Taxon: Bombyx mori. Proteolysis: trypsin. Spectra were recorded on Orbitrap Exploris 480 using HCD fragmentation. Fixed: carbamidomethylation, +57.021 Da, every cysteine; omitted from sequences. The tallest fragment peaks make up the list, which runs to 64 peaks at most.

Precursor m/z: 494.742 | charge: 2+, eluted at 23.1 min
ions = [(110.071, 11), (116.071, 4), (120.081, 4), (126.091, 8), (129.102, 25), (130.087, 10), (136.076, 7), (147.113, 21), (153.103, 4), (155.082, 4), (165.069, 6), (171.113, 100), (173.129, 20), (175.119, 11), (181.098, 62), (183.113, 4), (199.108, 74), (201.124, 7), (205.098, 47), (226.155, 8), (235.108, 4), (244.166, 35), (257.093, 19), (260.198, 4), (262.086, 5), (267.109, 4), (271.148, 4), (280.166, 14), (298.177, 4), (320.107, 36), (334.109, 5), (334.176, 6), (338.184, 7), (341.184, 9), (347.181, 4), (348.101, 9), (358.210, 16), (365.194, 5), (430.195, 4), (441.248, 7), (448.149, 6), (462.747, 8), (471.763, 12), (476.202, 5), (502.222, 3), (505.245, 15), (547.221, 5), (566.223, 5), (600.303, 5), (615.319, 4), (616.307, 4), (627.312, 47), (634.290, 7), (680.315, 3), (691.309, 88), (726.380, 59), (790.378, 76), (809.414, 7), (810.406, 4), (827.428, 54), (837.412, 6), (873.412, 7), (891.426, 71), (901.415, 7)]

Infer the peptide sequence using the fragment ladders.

Precursor m/z 494.742, charge 2+, neutral mass 987.469 Da.

y ions: C-terminus first, starting mass water plus a proton (19.018):
y1 147.113: +128.095 = K
y2 244.166: +97.053 = P
y3 358.210: +114.044 = N
y4 505.245: +147.035 = M(+15.99)
y5 634.290: +129.045 = E
y6 691.309: +57.019 = G
y7 790.378: +99.069 = V
y8 891.426: +101.048 = T
The whole peptide (MH+) lies 97.05 above the last y ion, matching P

b series read N-terminus first; origin at a proton (1.007):
b2 199.108: +198.101 = maybe P + T; order not shown
b3 298.177: +99.069 = V

The assignment is PTVGEM[Oxidation]NPK, and calculation gives its mass as 987.470 Da.

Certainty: 0.99
Marked peaks: 129.102: y1-H2O, 130.087: y1-NH3, 147.113: y1, 171.113: a2, 173.129: internal TV-CO, 181.098: b2-H2O, 183.113: internal TV-H2O, 199.108: b2, 201.124: internal TV, 226.155: y2-H2O, 244.166: y2, 262.086: internal M[Oxidation]N, 280.166: b3-H2O, 298.177: b3, 334.109: internal GEM[Oxidation], 341.184: y3-NH3, 358.210: y3, 441.248: y4-CH4SO, 448.149: internal GEM[Oxidation]N, 462.747: precursor-CH4SO++, 505.245: y4, 627.312: y6-CH4SO, 634.290: y5, 691.309: y6, 726.380: y7-CH4SO, 790.378: y7, 827.428: y8-CH4SO, 873.412: y8-H2O, 891.426: y8